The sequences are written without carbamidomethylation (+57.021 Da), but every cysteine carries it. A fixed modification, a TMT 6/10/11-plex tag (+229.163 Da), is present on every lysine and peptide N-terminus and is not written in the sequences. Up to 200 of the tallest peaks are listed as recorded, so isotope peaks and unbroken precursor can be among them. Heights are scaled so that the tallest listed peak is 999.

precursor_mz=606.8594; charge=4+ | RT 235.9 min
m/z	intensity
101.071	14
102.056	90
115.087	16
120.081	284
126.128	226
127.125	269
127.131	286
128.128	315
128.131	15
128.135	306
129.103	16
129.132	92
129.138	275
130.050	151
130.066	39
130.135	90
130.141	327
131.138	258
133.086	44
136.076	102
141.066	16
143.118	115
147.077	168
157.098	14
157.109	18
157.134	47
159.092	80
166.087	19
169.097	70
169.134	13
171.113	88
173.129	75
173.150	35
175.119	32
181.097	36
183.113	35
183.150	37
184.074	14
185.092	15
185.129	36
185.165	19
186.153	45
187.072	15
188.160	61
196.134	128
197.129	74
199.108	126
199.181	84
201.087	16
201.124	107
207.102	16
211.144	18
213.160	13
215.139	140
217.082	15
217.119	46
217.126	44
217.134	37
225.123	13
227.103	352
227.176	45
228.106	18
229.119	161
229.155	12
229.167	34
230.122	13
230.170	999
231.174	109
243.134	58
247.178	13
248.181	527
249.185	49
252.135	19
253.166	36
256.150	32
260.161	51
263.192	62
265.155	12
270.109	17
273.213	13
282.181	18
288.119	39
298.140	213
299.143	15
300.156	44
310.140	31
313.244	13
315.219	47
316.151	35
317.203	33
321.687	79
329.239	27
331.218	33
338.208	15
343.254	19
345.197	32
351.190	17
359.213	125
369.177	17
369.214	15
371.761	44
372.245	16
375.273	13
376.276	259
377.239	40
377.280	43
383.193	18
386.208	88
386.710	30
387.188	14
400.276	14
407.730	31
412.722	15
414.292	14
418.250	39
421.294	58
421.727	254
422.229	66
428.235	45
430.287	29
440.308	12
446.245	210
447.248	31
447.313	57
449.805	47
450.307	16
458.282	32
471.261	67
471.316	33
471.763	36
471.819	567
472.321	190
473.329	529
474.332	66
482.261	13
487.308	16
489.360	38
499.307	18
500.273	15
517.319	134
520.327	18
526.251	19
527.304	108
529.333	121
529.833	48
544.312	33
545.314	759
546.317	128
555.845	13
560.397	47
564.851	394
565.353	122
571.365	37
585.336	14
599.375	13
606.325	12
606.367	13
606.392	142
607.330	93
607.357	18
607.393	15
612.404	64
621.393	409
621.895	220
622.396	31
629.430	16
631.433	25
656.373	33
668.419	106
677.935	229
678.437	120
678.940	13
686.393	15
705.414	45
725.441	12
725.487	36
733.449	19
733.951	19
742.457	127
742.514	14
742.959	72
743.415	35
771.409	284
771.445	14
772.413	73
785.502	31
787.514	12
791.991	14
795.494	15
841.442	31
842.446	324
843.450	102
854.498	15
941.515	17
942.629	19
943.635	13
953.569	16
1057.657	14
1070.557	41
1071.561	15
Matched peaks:
* 102.056 = imm E
* 126.128 = reporter ion
* 127.125 = reporter ion
* 127.131 = reporter ion
* 128.128 = reporter ion
* 128.131 = reporter ion
* 128.135 = reporter ion
* 129.132 = reporter ion
* 129.138 = reporter ion
* 130.135 = reporter ion
* 130.141 = reporter ion
* 131.138 = reporter ion
* 143.118 = int AV-CO
* 157.134 = int LA-CO
* 169.134 = int VP-CO
* 171.113 = int AV
* 173.129 = int TV-CO
* 183.113 = int TV-H2O
* 185.129 = int LA
* 185.165 = int VL-CO
* 187.072 = int AD
* 197.129 = int VP
* 199.108 = int PE-CO
* 199.181 = int LL-CO
* 201.087 = int EA
* 201.124 = int TV
* 213.160 = int VL
* 215.139 = int EL-CO
* 217.082 = int DT
* 225.123 = int EL-H2O
* 227.103 = int PE
* 227.176 = int LL
* 228.106 = int PE 13C
* 229.119 = int VE
* 230.122 = int VE 13C
* 230.170 = intact tag
* 231.174 = intact tag 13C
* 243.134 = int EL
* 270.109 = int ADT-H2O
* 288.119 = int ADT
* 298.140 = int PEA
* 299.143 = int PEA 13C
* 300.156 = int EAV
* 315.219 = y3++
* 316.151 = int DTV
* 331.218 = a1+
* 359.213 = b1+
* 371.761 = y4++
* 376.276 = y1+
* 377.280 = y1+ 13C
* 387.188 = int ADTV
* 418.250 = a2+
* 421.294 = y5++
* 428.235 = b2-H2O+
* 446.245 = b2+
* 447.248 = b2+ 13C
* 471.819 = y6++
* 472.321 = y6++ 13C
* 473.329 = y2+
* 474.332 = y2+ 13C
* 517.319 = a3+
* 520.327 = y7-H2O++
* 526.251 = int PEAVE
* 527.304 = b3-H2O+
* 529.333 = y7++
* 529.833 = y7++ 13C
* 545.314 = b3+
* 546.317 = b3+ 13C
* 555.845 = y8-H2O++
* 564.851 = y8++
* 565.353 = y8++ 13C
* 612.404 = y3-NH3+
* 621.393 = y9++
* 621.895 = y9++ 13C
* 622.396 = y9++ 13C2
* 629.430 = y3+
* 677.935 = y10++
* 678.437 = y10++ 13C
* 678.940 = y10++ 13C2
* 725.487 = y4-NH3+
* 733.449 = y11-H2O++
* 733.951 = y11-H2O++ 13C
* 742.457 = y11++
* 742.514 = y4+
* 742.959 = y11++ 13C
* 743.415 = a5+
* 771.409 = b5+
* 772.413 = b5+ 13C
* 791.991 = y12++
* 842.446 = b6+
* 843.450 = b6+ 13C
* 941.515 = b7+
* 942.629 = y6+
* 943.635 = y6+ 13C
* 1057.657 = y7+
* 1070.557 = b8+
* 1071.561 = b8+ 13C
Matches:
1) ESVPEAVELLADTVLRPK 99%
Elemental formula: C103[13C]8H188N24[15N]2O33
Calculated mass: 2423.4041 Da
Precursor error: +1.8 ppm
Explained intensity: 73%
Bond coverage: 16 of 17
Protein match: Mitochondrial processing peptidase (EMIHUDRAFT_443369, R1F0W9)
Residues: 23-40
Organism: Emiliania huxleyi
Neutral mass: 2423.408 Da

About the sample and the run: In terms of species, the sample is from Emiliania huxleyi. Digestion: trypsin. MS2 spectra: HCD, acquired on Q Exactive HF.